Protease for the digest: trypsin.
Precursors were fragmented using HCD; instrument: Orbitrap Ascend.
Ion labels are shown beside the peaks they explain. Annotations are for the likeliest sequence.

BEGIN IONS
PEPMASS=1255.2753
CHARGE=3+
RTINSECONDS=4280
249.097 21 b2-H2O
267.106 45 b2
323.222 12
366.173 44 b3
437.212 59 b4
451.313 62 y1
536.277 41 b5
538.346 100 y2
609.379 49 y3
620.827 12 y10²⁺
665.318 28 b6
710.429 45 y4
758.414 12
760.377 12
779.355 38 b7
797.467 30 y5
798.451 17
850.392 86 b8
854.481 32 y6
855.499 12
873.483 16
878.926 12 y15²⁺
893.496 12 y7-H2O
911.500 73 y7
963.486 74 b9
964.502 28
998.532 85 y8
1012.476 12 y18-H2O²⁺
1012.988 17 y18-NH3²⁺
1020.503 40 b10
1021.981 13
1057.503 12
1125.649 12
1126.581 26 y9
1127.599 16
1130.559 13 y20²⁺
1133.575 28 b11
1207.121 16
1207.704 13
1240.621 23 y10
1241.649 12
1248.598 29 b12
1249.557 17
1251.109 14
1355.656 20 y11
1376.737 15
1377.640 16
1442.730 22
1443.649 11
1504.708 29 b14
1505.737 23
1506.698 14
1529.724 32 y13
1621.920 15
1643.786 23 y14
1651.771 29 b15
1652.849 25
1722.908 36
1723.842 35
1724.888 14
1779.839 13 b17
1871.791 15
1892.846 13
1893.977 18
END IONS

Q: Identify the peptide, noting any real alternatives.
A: (ac)-SHVAVENALGLDQQFAGLDLNSSDNQSGGSTASK(tmtpro)
Estimated probability: 99%

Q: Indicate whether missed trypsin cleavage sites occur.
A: None present.

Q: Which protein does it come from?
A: ATP-dependent RNA helicase DDX3X (DDX3X, O00571, Homo sapiens), residues 2 to 35; number of other genes with the same peptide: 1.

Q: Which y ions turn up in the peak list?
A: y1, y2, y3, y4, y5, y6, y7, y8, y9, y10, y11, y13, y14, y15 and y20.